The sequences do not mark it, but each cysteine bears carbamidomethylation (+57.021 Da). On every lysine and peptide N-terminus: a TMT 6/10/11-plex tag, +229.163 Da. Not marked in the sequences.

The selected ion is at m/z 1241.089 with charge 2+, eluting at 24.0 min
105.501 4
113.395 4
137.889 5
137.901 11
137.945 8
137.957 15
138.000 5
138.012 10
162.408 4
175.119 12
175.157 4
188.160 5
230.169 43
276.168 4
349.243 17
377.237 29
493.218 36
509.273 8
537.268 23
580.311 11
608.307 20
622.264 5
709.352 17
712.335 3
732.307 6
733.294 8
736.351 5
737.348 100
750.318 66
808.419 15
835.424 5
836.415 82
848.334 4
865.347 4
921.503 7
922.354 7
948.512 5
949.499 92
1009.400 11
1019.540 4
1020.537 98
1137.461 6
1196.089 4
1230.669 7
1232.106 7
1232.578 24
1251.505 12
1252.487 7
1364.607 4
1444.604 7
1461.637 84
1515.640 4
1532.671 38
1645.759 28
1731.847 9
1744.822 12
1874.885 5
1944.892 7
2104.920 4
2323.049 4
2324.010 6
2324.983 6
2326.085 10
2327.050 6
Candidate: FCAEVLAPINQSGDQEGCTR
P(correct): 99%
Mods: only the fixed ones | Share of listed intensity explained: 86% | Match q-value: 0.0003 | Observed mass: 2480.163 Da
Marked peaks:
105.501 4 unknown
113.395 4 unknown
137.889 5 unknown
137.901 11 unknown
137.945 8 unknown
137.957 15 unknown
138.000 5 unknown
138.012 10 unknown
162.408 4 unknown
175.119 12 y1
175.157 4 unknown
188.160 5 unknown
230.169 43 whole tag
276.168 4 y2
349.243 17 a1
377.237 29 b1
493.218 36 y4
509.273 8 a2
537.268 23 b2
580.311 11 a3
608.307 20 b3
622.264 5 y5
709.352 17 a4
712.335 3 unknown
732.307 6 y6-H2O
733.294 8 y6-NH3
736.351 5 unknown
737.348 100 b4
750.318 66 y6
808.419 15 a5
835.424 5 unknown
836.415 82 b5
848.334 4 unknown
865.347 4 y7
921.503 7 a6
922.354 7 y8
948.512 5 unknown
949.499 92 b6
1009.400 11 y9
1019.540 4 unknown
1020.537 98 b7
1137.461 6 y10
1196.089 4 unknown
1230.669 7 b9
1232.106 7 unknown
1232.578 24 prec-NH3++
1251.505 12 y11
1252.487 7 unknown
1364.607 4 unknown
1444.604 7 y13-NH3
1461.637 84 y13
1515.640 4 y14-NH3
1532.671 38 y14
1645.759 28 y15
1731.847 9 b14
1744.822 12 y16
1874.885 5 unknown
1944.892 7 y18
2104.920 4 y19
2323.049 4 unknown
2324.010 6 unknown
2324.983 6 unknown
2326.085 10 unknown
2327.050 6 unknown

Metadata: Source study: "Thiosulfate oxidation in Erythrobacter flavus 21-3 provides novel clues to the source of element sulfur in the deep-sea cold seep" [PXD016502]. The sample derives from Qipengyuania flava. Sample conditions: strain: 21-3; genome: CP032228; material: cells; genotype: wild type; medium: 2216E marine broth in artificial seawater. The digestion used trypsin. MS/MS on Q Exactive Plus, fragmentation by HCD.